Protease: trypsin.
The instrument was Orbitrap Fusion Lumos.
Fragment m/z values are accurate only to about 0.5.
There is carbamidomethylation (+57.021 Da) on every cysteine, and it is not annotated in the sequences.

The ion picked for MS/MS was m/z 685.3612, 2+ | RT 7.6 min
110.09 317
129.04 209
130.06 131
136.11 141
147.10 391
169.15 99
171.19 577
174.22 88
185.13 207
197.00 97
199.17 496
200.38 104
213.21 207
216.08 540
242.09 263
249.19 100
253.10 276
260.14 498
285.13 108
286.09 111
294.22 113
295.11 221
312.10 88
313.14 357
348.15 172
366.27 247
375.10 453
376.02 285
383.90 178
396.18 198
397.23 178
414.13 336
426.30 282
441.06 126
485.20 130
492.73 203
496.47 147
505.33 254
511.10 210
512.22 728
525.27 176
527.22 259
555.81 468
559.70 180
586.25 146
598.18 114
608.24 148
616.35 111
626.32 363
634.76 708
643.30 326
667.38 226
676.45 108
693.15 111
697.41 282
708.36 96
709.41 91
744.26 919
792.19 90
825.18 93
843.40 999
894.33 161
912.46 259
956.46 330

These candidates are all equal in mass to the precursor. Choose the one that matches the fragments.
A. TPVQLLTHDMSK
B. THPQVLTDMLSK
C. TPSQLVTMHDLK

Candidate C.

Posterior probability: 99%
Ions assigned: imm H at 110.09; y1-H2O at 129.04; y1 at 147.10; a2 at 171.19; b2 at 199.17; y2-H2O at 242.09; y2 at 260.14; b3 at 286.09; y3 at 375.10; b4-H2O at 396.18; b4 at 414.13; y4 at 512.22; b5 at 527.22; b10^2 at 555.81; y10^2 at 586.25; b6-H2O at 608.24; b6 at 626.32; y11^2 at 634.76; y5 at 643.30; precursor-H2O^2 at 676.45; y6 at 744.26; y7 at 843.40; y8 at 956.46